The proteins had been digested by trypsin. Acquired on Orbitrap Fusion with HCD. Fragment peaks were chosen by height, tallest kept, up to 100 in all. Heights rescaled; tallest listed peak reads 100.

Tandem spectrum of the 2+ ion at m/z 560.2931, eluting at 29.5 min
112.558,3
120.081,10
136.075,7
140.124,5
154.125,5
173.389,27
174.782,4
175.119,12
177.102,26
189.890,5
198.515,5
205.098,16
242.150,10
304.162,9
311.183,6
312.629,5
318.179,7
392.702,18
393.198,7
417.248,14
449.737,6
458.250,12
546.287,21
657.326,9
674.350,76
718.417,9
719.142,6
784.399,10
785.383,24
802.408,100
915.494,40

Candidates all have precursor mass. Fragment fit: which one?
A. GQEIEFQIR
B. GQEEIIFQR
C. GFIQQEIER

Answer: C (GFIQQEIER).

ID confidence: 0.99
Assignments: 175.119: y1, 304.162: y2, 417.248: y3, 546.287: y4, 674.350: y5, 802.408: y6, 915.494: y7, 458.250: y7²⁺, 205.098: b2, 318.179: b3, 657.326: y5-NH3, 784.399: y6-H2O, 785.383: y6-NH3, 392.702: y6-H2O²⁺, 393.198: y6-NH3²⁺, 449.737: y7-NH3²⁺, 177.102: a2, 242.150: int(IQ), 120.081: immonium F